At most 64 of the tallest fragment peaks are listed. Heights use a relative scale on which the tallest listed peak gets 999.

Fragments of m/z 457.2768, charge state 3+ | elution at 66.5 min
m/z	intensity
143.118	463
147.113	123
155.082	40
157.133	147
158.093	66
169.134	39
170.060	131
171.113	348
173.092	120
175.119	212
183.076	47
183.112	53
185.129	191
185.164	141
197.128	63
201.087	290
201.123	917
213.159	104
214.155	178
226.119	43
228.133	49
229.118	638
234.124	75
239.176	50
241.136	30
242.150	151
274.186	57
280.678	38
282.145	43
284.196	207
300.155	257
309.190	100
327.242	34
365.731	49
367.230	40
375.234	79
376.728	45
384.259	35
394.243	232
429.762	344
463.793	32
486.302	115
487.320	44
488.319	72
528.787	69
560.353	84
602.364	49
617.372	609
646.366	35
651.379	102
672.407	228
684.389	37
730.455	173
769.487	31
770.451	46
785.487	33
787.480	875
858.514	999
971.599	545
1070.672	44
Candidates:
* VEAVLAGLGK(+57.02)TVR (fairly high)
Mods: carbamidomethylation on K10; Elemental formula: C60H108N18O18; Calculated monoisotopic mass: 1368.8089 Da; Backbone bonds with an ion: 11 of 12; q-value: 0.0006; Protein match: 3-dehydroquinate synthase (aroB, Q1LI88); Position in protein: 53-65
Assignments:
858.514	y8
201.123	a2
787.480	y7
229.118	b2
617.372	y5
971.599	y9
143.118	int AV-CO
171.113	int AV
429.762	y8++
201.087	int EA
300.155	b3
394.243	y7++
175.119	y1
284.196	int AVL
185.129	int LA
730.455	y6
242.150	int LAG
157.133	int LA-CO
185.164	int VL-CO
173.092	int EA-CO
486.302	y9++
213.159	int VL
309.190	y5++
560.353	y4
375.234	y3
158.093	y1-NH3
274.186	y2
228.133	int GLG
365.731	y6++
183.076	int EA-H2O
770.451	y7-NH3
1070.672	y10
282.145	b3-H2O
280.678	y4++

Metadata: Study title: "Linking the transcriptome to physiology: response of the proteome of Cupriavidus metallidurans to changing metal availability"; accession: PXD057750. The specimen is from Cupriavidus metallidurans CH34. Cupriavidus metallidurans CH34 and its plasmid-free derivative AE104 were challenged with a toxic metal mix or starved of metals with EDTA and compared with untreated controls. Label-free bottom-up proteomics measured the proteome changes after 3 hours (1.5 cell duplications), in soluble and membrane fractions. Recorded for this sample: medium: Tris-buffered mineral salt medium with sodium gluconate. Proteins were digested with trypsin. Spectra were recorded on Orbitrap Exploris 480 using HCD fragmentation.